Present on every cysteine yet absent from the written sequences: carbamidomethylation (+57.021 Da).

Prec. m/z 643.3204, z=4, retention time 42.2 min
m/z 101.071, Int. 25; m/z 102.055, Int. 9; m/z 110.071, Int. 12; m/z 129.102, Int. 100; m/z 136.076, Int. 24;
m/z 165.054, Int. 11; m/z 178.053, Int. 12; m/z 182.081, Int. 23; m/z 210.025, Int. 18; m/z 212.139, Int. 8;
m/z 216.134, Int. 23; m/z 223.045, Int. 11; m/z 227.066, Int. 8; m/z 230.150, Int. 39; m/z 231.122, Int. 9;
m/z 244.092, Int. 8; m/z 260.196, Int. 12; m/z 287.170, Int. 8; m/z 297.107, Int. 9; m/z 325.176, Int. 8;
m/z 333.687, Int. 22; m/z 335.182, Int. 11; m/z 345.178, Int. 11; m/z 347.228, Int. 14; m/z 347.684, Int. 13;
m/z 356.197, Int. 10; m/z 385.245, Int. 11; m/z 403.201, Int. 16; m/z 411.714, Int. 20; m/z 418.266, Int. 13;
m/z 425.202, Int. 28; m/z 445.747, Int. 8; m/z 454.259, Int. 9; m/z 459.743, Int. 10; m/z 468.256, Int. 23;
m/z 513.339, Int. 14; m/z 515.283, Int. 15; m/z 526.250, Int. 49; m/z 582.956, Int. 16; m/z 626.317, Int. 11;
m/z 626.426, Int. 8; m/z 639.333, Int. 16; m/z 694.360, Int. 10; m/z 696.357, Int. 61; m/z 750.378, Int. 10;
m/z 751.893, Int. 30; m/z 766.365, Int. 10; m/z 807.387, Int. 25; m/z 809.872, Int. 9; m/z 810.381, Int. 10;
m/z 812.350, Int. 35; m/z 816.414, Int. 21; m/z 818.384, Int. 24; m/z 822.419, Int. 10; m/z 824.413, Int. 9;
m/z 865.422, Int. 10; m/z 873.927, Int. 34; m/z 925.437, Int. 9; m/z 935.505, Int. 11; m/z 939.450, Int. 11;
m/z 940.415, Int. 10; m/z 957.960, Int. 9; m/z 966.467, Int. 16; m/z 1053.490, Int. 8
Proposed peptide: SKHQNVQLPREGQEDQGLTKDY
Reliability: 0.99
Calculated mass: 2569.2521 Da
Mass error: +0.2 ppm
Bonds covered: 13 of 21
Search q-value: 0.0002
Protein's organism: Homo sapiens
Neutral mass: 2569.252 Da
Fragment annotation: 696.357: y6+, 526.250: y4+, 230.150: int TK, 873.927: b15++, 751.893: b13++, 425.202: y3+, 101.071: immonium Q, 807.387: y7-NH3+, 136.076: immonium Y, 818.384: y14++, 182.081: y1+, 468.256: b8++, 216.134: b2+, 816.414: b14++, 411.714: b7++, 966.467: b17++, 403.201: b7-NH3++, 639.333: y5+, 582.956: b15+++, 347.684: b6++, 110.071: immonium H, 935.505: b8+, 345.178: int TKD, 335.182: b3-H2O+, 865.422: b15-NH3++, 459.743: b8-NH3++, 822.419: b7+, 694.360: b6+, 810.381: y14-NH3++ 13C, 297.107: y2+, 824.413: y7+, 102.055: immonium E, 957.960: b17-NH3++, 809.872: y14-NH3++, 212.139: int TK-H2O, 244.092: int DQ

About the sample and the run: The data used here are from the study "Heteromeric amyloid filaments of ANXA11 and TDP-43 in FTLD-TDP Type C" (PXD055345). Source species: Homo sapiens. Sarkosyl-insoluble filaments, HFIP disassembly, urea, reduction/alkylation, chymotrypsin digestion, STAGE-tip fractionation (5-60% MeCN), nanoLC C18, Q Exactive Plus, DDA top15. Experimental condition: material: prefrontal cortex, sarkosyl-insoluble filament extract; clinical group: FTLD-TDP type C; extract: sarkosyl-insoluble, chymotrypsin digest; fraction: 2. Digested with chymotrypsin. The peptide ions were fragmented by HCD; the mass spectrometer was Q Exactive Plus.